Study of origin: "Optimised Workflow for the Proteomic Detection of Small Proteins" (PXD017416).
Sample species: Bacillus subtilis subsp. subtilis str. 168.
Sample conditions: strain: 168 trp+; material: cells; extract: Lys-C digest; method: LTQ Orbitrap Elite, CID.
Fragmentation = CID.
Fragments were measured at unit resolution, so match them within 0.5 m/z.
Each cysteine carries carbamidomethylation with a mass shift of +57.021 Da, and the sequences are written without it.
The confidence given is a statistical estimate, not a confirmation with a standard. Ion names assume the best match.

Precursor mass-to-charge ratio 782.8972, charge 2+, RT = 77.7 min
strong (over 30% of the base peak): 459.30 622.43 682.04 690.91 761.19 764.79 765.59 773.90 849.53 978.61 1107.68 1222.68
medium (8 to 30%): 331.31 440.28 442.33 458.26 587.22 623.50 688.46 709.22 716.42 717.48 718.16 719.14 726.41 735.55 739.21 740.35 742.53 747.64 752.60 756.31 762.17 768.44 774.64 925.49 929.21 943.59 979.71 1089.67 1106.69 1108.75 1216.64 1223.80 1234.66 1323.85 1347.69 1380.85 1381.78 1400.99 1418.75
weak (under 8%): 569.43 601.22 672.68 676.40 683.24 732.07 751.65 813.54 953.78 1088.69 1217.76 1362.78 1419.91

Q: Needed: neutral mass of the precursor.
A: Multiplying (m/z − 1.00728) by 2 gives a neutral mass of 1563.780 Da.

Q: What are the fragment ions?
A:
y_3+ +LAK	331.31
y_4+ +Q	459.30
y_5+ +Y	622.43
y_6+ +I	735.55
y_7+ +N	849.53
y_8+ +E	978.61
y_9+ +E	1107.68
y_10+ +D	1222.68
y_11+ +T	1323.85
y_12+ +G	1380.85
y_12++	690.91
y_13++ +A	726.41
b_5+	458.26
b_6+ +E	587.22
b_7+ +E	716.42
b_9+ +NI	943.59
b_10+ +Y	1106.69
b_11+ +Q	1234.66
b_12+ +L	1347.69
b_13+ +A	1418.75
y_4-NH3+	442.33
y_6-H2O+	717.48
y_9-H2O+	1089.67
y_12-H2O+	1362.78
y_12-H2O++	682.04
b_5-H2O+	440.28
b_6-H2O+	569.43
b_8-NH3+	813.54
b_9-H2O+	925.49
b_10-H2O+	1088.69
b_11-H2O+	1216.64
a_7+	688.46
parent-H2O++	773.90
y_5+ iso1	623.50
y_8+ iso1	979.71
y_9+ iso1	1108.75
y_10+ iso1	1223.80
y_12+ iso1	1381.78
b_13+ iso1	1419.91

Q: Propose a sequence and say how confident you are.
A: LAGTDEENIYQLAK, probability 99%

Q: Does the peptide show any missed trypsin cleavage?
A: Zero.